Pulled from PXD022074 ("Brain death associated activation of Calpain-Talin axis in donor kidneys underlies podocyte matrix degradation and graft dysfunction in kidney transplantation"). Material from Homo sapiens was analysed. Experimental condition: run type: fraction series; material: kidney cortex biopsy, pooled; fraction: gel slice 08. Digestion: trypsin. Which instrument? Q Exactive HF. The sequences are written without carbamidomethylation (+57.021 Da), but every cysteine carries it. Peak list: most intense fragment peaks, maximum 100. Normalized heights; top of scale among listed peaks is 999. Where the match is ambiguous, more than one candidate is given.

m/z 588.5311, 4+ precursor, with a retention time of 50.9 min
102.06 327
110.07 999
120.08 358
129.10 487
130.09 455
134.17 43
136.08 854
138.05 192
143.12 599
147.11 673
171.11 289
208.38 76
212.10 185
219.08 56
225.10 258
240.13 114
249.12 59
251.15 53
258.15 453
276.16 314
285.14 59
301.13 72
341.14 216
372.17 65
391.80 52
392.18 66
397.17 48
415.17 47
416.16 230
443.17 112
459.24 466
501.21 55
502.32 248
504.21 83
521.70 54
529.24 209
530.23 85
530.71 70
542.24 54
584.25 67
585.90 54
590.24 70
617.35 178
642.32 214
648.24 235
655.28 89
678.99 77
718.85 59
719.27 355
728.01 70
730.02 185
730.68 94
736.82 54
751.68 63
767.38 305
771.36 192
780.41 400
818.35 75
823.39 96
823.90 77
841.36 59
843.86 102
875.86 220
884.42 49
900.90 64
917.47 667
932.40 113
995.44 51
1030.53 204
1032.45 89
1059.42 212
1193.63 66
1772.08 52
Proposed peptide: VAM[Oxidation]SHFEPNEYIHYDLLEK (confident, 99%)
Mods: oxidation on M3
Elemental formula: C107H155N25O33S
Precursor mass error: +0.6 ppm
Bond coverage: 11 of 18
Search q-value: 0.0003
Measured neutral mass: 2350.095 Da
Marked peaks: 102.06: imm(E), 110.07: imm(H), 120.08: imm(F), 129.10: y(1)-H2O, 130.09: y(1)-NH3, 136.08: imm(Y), 143.12: a(2), 147.11: y(1), 171.11: b(2), 212.10: internal-PN, 219.08: internal-AM[Oxidation], 225.10: internal-SH, 251.15: internal-IH, 258.15: y(2)-H2O, 276.16: y(2), 285.14: internal-HF, 301.13: internal-HY, 341.14: internal-EPN, 372.17: internal-SHF, 392.18: internal-YDL, 416.16: internal-HYD, 443.17: internal-AM[Oxidation]SH, 459.24: y(7) 2+, 501.21: internal-SHFE, 502.32: y(4), 504.21: internal-PNEY, 529.24: internal-IHYD, 542.24: b(5), 617.35: y(5), 718.85: y(11) 2+, 767.38: y(12) 2+, 780.41: y(6), 818.35: b(7), 823.39: y(13)-NH3 2+, 917.47: y(7), 1193.63: y(9)